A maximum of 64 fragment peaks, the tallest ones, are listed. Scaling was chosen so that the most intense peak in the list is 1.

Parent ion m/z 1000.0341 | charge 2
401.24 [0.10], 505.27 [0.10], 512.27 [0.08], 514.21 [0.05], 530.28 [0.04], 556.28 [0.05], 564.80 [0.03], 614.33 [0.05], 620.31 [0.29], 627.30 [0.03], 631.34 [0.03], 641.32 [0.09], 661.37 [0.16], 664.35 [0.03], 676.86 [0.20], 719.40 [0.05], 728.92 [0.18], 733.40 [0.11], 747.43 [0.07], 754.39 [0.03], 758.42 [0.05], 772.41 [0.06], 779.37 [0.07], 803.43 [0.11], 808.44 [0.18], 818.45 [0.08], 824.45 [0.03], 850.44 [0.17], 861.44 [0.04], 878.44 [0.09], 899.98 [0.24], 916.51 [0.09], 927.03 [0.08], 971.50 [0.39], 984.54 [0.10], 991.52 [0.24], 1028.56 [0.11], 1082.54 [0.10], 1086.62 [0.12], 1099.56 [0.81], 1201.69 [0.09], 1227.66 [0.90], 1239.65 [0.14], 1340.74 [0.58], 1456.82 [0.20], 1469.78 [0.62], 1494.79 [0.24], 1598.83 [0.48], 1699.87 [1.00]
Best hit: SLVTEELKQYFRPEFL
Estimated confidence: 0.99
Chemical formula: C94H143N21O27
Theoretical neutral mass: 1998.0462 Da
Explained intensity: 74%
Bond coverage: 11 of 15
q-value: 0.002
Order not shown by the fragments: S1-L2, P13-L16
Peaks accounted for:
1699.87 → y13
1227.66 → y9
1099.56 → y8
1469.78 → y11
1340.74 → y10
1598.83 → y12
971.50 → y7
1494.79 → b12
991.52 → p-NH3++
899.98 → y14++
808.44 → y6
850.44 → y13++
661.37 → y5
1028.56 → b9
401.24 → b4
1082.54 → y8-NH3
505.27 → y4
641.32 → b6-H2O
512.27 → b5-H2O
772.41 → b7
614.33 → y9++
530.28 → b5
754.39 → b7-H2O

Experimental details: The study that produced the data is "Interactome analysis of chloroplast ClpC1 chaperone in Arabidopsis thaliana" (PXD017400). Species of origin: Arabidopsis thaliana. Strep-Tactin XT affinity purification, SDS-PAGE, 6 gel slices per lane, in-gel trypsin digestion, nanoLC C18 100 min gradient, Q Exactive data-dependent MS/MS. The sample: material: rosette leaf, StrepTactin affinity eluate. Digestion enzyme: trypsin. The instrument in this experiment was Q Exactive.